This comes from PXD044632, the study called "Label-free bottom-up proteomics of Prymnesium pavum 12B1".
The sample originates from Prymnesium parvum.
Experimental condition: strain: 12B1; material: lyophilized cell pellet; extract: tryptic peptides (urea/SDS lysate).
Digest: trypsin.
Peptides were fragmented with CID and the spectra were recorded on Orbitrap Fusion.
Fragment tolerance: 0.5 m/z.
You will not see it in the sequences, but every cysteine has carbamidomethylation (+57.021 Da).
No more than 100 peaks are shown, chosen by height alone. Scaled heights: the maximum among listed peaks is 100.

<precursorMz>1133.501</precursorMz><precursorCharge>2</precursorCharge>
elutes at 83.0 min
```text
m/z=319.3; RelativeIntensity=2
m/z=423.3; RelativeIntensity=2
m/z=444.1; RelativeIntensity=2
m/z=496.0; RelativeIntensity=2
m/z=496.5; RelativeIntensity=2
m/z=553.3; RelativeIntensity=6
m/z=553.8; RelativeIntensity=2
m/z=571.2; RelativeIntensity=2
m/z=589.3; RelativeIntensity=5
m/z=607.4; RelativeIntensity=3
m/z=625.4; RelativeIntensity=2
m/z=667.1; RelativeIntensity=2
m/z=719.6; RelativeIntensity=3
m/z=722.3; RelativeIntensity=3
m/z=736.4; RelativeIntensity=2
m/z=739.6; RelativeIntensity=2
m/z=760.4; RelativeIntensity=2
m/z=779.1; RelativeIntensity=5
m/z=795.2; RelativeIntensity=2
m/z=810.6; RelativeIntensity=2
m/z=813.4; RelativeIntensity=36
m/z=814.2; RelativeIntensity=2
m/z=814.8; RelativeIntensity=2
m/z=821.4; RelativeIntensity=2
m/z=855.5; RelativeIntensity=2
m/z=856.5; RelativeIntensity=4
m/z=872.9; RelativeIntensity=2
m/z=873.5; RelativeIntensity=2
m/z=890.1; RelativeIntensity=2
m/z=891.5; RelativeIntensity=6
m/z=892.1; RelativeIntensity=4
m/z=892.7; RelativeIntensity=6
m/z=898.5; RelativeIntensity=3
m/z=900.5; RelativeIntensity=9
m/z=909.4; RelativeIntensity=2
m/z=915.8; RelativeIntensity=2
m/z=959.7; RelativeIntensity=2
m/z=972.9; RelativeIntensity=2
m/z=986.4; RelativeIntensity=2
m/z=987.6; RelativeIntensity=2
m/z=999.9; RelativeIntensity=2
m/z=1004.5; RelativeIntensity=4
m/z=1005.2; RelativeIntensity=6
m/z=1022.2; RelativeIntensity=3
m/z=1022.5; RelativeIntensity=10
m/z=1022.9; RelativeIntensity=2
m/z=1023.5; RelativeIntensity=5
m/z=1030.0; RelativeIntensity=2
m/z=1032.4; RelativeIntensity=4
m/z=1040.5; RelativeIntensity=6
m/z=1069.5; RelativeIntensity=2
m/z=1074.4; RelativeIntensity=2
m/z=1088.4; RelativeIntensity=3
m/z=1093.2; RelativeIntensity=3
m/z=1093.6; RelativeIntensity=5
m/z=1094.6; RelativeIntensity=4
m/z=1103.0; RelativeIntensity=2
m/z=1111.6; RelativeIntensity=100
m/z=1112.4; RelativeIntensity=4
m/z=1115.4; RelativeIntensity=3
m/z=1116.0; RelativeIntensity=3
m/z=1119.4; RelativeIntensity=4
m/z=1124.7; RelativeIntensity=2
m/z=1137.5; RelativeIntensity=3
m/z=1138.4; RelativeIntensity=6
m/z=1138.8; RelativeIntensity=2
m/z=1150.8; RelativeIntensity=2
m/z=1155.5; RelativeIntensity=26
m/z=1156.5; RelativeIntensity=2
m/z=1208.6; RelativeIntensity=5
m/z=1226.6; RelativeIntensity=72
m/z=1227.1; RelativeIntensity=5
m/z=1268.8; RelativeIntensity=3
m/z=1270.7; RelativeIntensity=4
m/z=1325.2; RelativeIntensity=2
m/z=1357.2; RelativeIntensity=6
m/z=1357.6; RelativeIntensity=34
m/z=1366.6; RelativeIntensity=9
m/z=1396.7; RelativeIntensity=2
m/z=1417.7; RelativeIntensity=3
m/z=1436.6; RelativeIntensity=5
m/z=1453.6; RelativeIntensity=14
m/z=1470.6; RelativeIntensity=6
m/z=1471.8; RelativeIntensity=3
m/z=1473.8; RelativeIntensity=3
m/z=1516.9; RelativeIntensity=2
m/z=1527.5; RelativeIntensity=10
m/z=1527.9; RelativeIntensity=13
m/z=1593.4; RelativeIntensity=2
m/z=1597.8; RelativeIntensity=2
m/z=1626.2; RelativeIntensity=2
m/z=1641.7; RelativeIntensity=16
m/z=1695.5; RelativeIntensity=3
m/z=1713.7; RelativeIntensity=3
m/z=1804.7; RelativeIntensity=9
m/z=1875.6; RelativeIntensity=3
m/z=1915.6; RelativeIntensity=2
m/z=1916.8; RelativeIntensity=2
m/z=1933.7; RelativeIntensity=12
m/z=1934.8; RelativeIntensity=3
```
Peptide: TTTSAYNGLMDPNSPYGYGTR [secure]
Mods: none | Chemical formula: C97H144N26O35S | Protein's organism: Prymnesium parvum | Measured neutral mass: 2264.987 Da
Interpreted peaks: 444.1 = b(5)-H2O; 553.3 = y(5); 607.4 = b(6)-H2O; 722.3 = b(7)-NH3; 813.4 = y(7); 891.5 = b(9)-H2O; 900.5 = y(8); 1022.5 = b(10)-H2O; 1040.5 = b(10); 1093.6 = y(10)-H2O; 1094.6 = y(10)-H2O iso1; 1111.6 = y(10); 1112.4 = y(10) iso1; 1124.7 = p-H2O++; 1137.5 = b(11)-H2O; 1138.4 = b(11)-NH3; 1155.5 = b(11); 1156.5 = b(11) iso1; 1208.6 = y(11)-H2O; 1226.6 = y(11); 1357.6 = y(12); 1366.6 = b(13); 1436.6 = b(14)-NH3; 1453.6 = b(14); 1470.6 = y(13); 1527.9 = y(14); 1641.7 = y(15); 1713.7 = b(16); 1804.7 = y(16); 1933.7 = b(18); 1934.8 = b(18) iso1